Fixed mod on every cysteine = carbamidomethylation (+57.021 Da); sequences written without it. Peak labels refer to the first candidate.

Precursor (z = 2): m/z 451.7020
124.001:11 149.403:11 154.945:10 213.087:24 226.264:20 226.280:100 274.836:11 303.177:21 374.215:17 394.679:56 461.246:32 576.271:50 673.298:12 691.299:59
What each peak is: 213.09 internal PD | 303.18 y3 | 374.22 y4 | 394.68 y8(2+) | 461.25 y5 | 576.27 y6 | 691.30 y7
Sequence: GGPDDSAGAR (confidence 0.99)
Modifications: none | Molecular formula: C34H55N13O16 | Precursor mass error: +0.5 ppm | Matched intensity: 60% | Backbone bonds with an ion: 6 of 9 | Protein match: Uncharacterized protein (CHLRE_14g616700v5, A0A2K3CXM6) | Location: 542-551 | Protein's organism: Chlamydomonas reinhardtii | Order not shown by the fragments: G8-R10

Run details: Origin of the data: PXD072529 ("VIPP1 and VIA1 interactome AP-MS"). Species in the dataset: Synechocystis sp. PCC 6803 and Chlamydomonas reinhardtii. Conditions of this sample: extract: co-immunoprecipitation eluate, in-gel trypsin digest. The peptides come from proteins digested with trypsin. Peptide fragmentation: HCD.